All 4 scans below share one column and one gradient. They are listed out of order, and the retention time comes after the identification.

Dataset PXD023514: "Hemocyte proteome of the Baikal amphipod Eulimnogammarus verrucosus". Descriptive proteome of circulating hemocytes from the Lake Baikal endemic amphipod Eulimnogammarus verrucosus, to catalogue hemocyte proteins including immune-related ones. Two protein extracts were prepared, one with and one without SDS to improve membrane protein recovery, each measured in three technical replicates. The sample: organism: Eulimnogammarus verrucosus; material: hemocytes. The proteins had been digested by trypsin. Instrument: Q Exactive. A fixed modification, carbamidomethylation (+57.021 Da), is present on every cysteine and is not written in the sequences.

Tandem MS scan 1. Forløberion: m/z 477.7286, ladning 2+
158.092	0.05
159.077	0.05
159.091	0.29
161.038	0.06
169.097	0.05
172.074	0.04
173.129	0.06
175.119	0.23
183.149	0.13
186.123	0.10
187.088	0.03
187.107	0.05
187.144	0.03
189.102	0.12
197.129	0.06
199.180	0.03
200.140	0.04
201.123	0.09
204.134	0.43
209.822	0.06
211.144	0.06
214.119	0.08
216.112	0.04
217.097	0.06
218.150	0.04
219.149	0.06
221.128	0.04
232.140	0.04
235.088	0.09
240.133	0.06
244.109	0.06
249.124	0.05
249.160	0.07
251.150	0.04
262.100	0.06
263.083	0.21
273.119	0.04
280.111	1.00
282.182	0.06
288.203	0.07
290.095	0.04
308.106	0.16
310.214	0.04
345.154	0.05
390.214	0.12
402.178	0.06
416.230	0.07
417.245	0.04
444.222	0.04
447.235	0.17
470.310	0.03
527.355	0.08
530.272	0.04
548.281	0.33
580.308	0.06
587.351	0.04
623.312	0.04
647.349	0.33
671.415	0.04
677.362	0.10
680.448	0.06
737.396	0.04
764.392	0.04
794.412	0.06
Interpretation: CFVTGWGK
Probability correct: 0.99
Other contenders: none found
What each peak is: 159.077 is int(TG); 159.091 is imm W; 173.129 is int(VT-CO); 186.123 is y2-H2O; 187.107 is y2-NH3; 201.123 is int(VT); 204.134 is y2; 216.112 is int(GW-CO); 244.109 is int(GW); 280.111 is a2; 290.095 is b2-H2O; 308.106 is b2; 345.154 is int(TGW); 390.214 is y3; 402.178 is int(TGWG); 444.222 is int(VTGW); 447.235 is y4; 530.272 is y5-H2O; 548.281 is y5; 647.349 is y6; 794.412 is y7
Eluted at 57.4 min

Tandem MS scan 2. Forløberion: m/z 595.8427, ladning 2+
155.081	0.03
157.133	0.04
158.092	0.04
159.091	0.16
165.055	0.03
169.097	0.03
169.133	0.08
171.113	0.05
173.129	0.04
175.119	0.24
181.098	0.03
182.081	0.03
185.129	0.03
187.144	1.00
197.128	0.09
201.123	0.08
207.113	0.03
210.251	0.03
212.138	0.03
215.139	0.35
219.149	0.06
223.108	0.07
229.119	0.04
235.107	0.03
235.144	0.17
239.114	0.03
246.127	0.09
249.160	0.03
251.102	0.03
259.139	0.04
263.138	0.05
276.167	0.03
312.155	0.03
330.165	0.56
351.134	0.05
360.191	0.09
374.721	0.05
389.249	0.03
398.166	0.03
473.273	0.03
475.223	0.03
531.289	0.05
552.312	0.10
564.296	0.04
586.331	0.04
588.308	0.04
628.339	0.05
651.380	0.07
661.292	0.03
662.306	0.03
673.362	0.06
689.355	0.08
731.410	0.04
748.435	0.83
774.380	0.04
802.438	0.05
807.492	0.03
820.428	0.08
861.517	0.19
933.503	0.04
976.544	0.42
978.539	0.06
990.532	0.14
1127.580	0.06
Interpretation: TLDLPVYITR
Probability correct: 0.99
Other contenders: none found
What each peak is: 158.092 is y1-NH3; 175.119 is y1; 187.144 is a2; 197.128 is b2-H2O; 201.123 is int(LD-CO); 215.139 is b2; 229.119 is int(LD); 235.144 is int(VY-CO); 259.139 is y2-NH3; 263.138 is int(VY); 276.167 is y2; 312.155 is b3-H2O; 330.165 is b3; 360.191 is int(PVY); 374.721 is y6^2; 389.249 is y3; 473.273 is int(LPVY); 552.312 is y4; 651.380 is y5; 731.410 is y6-NH3; 748.435 is y6; 802.438 is b7; 861.517 is y7; 976.544 is y8
Eluted at 82.3 min

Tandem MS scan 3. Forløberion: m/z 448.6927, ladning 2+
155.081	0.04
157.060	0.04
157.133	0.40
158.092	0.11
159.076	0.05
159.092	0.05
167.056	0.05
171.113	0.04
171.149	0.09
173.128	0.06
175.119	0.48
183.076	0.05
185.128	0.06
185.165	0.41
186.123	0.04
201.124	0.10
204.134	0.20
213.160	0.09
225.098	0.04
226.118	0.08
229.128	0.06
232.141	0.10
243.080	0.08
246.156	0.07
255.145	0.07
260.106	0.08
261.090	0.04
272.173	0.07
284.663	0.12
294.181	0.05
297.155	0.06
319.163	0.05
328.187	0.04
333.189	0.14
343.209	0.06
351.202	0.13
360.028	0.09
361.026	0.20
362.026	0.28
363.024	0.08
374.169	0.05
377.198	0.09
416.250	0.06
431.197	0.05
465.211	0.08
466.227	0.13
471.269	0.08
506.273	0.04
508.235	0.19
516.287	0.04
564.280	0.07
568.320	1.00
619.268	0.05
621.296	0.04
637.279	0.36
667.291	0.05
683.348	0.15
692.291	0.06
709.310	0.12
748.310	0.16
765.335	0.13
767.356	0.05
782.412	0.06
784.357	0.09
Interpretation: MQEMMAR
Probability correct: 0.99
Other contenders: none found
What each peak is: 158.092 is y1-NH3; 175.119 is y1; 229.128 is y2-NH3; 243.080 is b2-NH3; 246.156 is y2; 260.106 is b2; 374.169 is y6-H2O^2; 377.198 is y3; 508.235 is y4; 619.268 is y5-H2O; 637.279 is y5; 748.310 is y6-NH3; 765.335 is y6
Eluted at 25.3 min

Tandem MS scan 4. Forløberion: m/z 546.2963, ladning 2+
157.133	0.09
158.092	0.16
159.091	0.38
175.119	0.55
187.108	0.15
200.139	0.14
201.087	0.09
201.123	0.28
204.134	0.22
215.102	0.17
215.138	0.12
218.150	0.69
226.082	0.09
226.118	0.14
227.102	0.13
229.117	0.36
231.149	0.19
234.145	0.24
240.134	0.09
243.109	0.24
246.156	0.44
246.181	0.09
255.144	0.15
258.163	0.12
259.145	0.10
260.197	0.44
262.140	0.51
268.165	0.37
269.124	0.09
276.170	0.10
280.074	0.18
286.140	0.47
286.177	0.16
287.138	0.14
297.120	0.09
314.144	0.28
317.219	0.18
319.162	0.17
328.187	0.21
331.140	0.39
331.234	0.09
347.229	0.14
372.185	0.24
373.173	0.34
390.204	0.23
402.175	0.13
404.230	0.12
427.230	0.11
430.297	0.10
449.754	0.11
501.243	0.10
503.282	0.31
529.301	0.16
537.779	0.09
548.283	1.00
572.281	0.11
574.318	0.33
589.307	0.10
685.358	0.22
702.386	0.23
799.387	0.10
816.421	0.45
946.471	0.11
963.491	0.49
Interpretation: KFNQALQDK
Probability correct: 0.99
Other contenders: none found
What each peak is: 258.163 is b2-H2O; 259.145 is b2-NH3; 262.140 is y2; 276.170 is b2; 314.144 is int(NQA); 372.185 is y3-H2O; 373.173 is y3-NH3; 390.204 is y3; 427.230 is int(NQAL); 501.243 is b4-NH3; 503.282 is y4; 537.779 is p-NH3^2; 572.281 is b5-NH3; 574.318 is y5; 589.307 is b5; 685.358 is b6-NH3; 702.386 is b6; 799.387 is y7-NH3; 816.421 is y7; 946.471 is y8-NH3; 963.491 is y8
Eluted at 9.7 min